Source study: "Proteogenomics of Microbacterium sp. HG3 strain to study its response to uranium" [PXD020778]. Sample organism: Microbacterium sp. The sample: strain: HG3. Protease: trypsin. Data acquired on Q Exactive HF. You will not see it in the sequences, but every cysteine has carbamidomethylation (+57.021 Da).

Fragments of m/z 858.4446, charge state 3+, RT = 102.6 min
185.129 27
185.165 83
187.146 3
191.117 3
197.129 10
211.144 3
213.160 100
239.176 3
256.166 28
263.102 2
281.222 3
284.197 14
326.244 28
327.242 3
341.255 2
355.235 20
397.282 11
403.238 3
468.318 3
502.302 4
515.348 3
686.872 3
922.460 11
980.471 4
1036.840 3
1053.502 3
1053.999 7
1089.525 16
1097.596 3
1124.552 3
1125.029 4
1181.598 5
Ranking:
  IVIAAFDGWNDAGEAASGAIEALRR	0.90
Mods: none
Residues the ladder does not order: I1-V2, F6-D7, G8-E21, A22-R25
Fragment annotation:
* 213.16 = b_2+
* 185.17 = a_2+
* 326.24 = b_3+
* 256.17 = int IAA
* 185.13 = int IA
* 355.24 = int VIAA
* 284.20 = int VIA
* 397.28 = b_4+
* 922.46 = y_18++
* 468.32 = b_5+
* 1124.55 = y_22++
* 1053.50 = y_20++
* 403.24 = int IAAF
* 1097.60 = y_11-NH3+
* 515.35 = y_4+
* 263.10 = int FD